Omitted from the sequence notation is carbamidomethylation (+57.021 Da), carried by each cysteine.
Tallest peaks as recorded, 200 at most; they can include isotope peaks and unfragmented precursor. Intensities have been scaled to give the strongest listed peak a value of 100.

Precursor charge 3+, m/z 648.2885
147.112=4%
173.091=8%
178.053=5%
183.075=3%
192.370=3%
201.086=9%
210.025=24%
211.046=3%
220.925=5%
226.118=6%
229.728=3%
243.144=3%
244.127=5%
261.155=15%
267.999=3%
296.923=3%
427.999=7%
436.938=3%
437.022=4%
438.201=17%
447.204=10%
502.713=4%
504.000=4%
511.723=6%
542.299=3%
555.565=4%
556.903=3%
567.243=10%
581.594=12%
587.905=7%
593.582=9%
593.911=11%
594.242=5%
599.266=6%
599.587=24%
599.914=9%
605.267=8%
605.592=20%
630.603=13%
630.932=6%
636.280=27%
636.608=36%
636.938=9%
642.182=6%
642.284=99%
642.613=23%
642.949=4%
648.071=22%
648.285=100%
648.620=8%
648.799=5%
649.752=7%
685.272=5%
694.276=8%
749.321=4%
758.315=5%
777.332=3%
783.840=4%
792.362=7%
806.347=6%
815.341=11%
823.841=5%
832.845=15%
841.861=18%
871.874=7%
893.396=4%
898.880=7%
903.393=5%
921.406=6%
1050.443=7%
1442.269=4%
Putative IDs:
- EALNKALDEEMERDNK with a calcium ion in place of two protons (+37.947 Da); the site is not settled (prob. 0.90)
Identified fragments: y1+ (147.112), a2+ (173.091), b2-H2O+ (183.075), b2+ (201.086), y2-H2O+ (243.144), y2-NH3+ (244.127), y2+ (261.155), b8-H2O++ (438.201), b8++ (447.204), b9-H2O++ (502.713), b9++ (511.723), b10-H2O++ (567.243), y14+++ (581.594), y15+++ (605.267), precursor-H2O+++ (642.284), precursor-H2O+++ iso1 (642.613), precursor-H2O+++ iso2 (642.949), precursor+++ (648.285), precursor+++ iso1 (648.620), y11-H2O++ (685.272), y11++ (694.276), y12-H2O++ (749.321), y12++ (758.315), y6+ (792.362), y13-H2O++ (806.347), y13++ (815.341), b14-H2O++ (832.845), b14++ (841.861), y14++ (871.874), b8+ (893.396), b15++ (898.880), y7-H2O+ (903.393), y7+ (921.406), y8+ (1050.443)

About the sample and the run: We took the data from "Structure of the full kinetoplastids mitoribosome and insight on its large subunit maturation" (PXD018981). Species listed for the study: Leishmania tarentolae and Trypanosoma cruzi cruzi. Digestion enzyme: trypsin. Instrument = Q Exactive.